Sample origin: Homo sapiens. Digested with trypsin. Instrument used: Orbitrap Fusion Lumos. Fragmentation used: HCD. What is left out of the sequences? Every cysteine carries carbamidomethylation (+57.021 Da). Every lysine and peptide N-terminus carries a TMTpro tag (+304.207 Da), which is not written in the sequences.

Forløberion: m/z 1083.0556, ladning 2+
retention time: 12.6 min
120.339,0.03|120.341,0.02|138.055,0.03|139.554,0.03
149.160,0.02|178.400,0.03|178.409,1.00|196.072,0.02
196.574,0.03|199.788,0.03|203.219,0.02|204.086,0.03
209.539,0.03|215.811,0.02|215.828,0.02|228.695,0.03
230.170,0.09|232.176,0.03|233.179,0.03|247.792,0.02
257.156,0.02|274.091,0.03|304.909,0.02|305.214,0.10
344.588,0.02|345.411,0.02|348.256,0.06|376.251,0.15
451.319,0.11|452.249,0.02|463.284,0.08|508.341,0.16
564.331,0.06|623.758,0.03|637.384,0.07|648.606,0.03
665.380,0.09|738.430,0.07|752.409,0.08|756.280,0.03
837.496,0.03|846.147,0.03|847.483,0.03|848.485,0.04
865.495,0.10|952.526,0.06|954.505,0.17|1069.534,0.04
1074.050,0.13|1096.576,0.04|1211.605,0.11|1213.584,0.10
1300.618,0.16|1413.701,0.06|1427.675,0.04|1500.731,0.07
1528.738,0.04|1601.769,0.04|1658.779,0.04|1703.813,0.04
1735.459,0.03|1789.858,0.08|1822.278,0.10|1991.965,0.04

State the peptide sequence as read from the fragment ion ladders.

Precursor: m/z 1083.0556; charge: 2+; neutral mass: 2164.097 Da.

Take water plus a proton (19.018) as the start and read the y series from the C-terminus:
y1 451.319: +432.301 = K(+304.21)
y2 508.341: +57.022 = G
y3 637.384: +129.043 = E
y4 738.430: +101.046 = T
y6 954.505: +216.075 = a gap that may be D + T, or E + S (this step gives no order)
y7 1069.534: +115.029 = D
y9 1213.584: +144.050 = a gap that may be G + S (this step gives no order)
y10 1300.618: +87.034 = S
y11 1413.701: +113.083 = L/I
y12 1500.731: +87.030 = S
y13 1601.769: +101.038 = T
y15 1789.858: +188.089 = a gap that may be S + T (this step gives no order)
Spacing between the final y ion and MH+: 375.25 = A with the terminal +304.21

b ions read from the N-terminal end; the starting point is a proton (1.007):
b1 376.251: +375.244 = A with the terminal +304.21
b2 463.284: +87.033 = S
b3 564.331: +101.047 = T
b4 665.380: +101.049 = T
b5 752.409: +87.029 = S
b6 865.495: +113.086 = L/I
b7 952.526: +87.031 = S
b9 1096.576: +144.050 = a gap that may be G + S (this step gives no order)
b10 1211.605: +115.029 = D
b12 1427.675: +216.070 = a gap that may be D + T, or E + S (this step gives no order)
b13 1528.738: +101.063 = T
Last b ion to MH+ minus water: 618.36 = residues left unassigned

These steps get as far as ASTTSLS(144.050 Da)D(216.070 Da)TEGK, leaving the gaps open. L = Leu or Ile.

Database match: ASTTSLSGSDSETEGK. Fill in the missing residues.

144.050 = GS (calculated 144.053)
216.070 = SE (calculated 216.075)
Peptide mass: 2164.099 Da (calculated).

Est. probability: 99%
Assignments: 451.319 y1; 508.341 y2; 637.384 y3; 738.430 y4; 954.505 y6; 1069.534 y7; 1213.584 y9; 1300.618 y10; 1413.701 y11; 1500.731 y12; 1601.769 y13; 1789.858 y15; 376.251 b1; 463.284 b2; 564.331 b3; 665.380 b4; 752.409 b5; 865.495 b6; 952.526 b7; 1096.576 b9; 1211.605 b10; 1427.675 b12; 1528.738 b13; 847.483 b6-H2O; 348.256 a1; 837.496 a6; 1074.050 p-H2O++; 305.214 cleaved tag